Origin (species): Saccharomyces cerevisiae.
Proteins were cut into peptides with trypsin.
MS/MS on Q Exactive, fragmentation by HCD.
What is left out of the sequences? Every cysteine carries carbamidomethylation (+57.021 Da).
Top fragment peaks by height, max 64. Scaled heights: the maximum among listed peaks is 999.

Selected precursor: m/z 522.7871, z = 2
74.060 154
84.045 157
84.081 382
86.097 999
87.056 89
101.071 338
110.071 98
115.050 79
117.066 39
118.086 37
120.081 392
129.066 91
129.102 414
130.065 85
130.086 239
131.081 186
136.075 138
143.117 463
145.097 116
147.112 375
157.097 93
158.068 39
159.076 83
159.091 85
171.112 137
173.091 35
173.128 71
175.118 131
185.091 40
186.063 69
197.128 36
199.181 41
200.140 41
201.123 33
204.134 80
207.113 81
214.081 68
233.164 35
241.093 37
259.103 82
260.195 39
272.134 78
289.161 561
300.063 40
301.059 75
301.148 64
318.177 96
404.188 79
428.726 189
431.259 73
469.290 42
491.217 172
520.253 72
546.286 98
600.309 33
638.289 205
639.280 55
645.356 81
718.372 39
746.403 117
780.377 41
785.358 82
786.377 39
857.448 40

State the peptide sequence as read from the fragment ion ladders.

Converting the precursor at m/z 522.7871 (2+) to neutral mass gives 1043.560 Da.

y ions, from the C-terminus, starting at water plus a proton (19.018):
y1 147.112: +128.094 = K
y2 204.134: +57.022 = G
y3 318.177: +114.043 = N
y4 431.259: +113.082 = L/I
y5 546.286: +115.027 = D
y6 645.356: +99.070 = V
y7 746.403: +101.047 = T
What remains between the final y ion and the whole peptide (MH+)? 298.16 = residues left unassigned

Result: <298.16>TVDLNGK, incomplete where a mass is shown. L = Leu or Ile.

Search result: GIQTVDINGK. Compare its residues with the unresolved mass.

- GIQ: calculated 298.164, observed 298.16
Total: 1043.561 Da calculated, 1043.560 Da from the precursor.

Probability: 0.99
Interpreted peaks: 147.112 -> y1, 204.134 -> y2, 318.177 -> y3, 431.259 -> y4, 546.286 -> y5, 645.356 -> y6, 746.403 -> y7, 171.112 -> b2, 129.102 -> y1-H2O, 130.086 -> y1-NH3, 301.148 -> y3-NH3, 428.726 -> y8-H2O^2+, 143.117 -> a2, 74.060 -> T immonium, 84.045 -> Q-NH3 immonium, 84.081 -> K-NH3 immonium, 86.097 -> L/I immonium, 87.056 -> N immonium, 101.071 -> Q immonium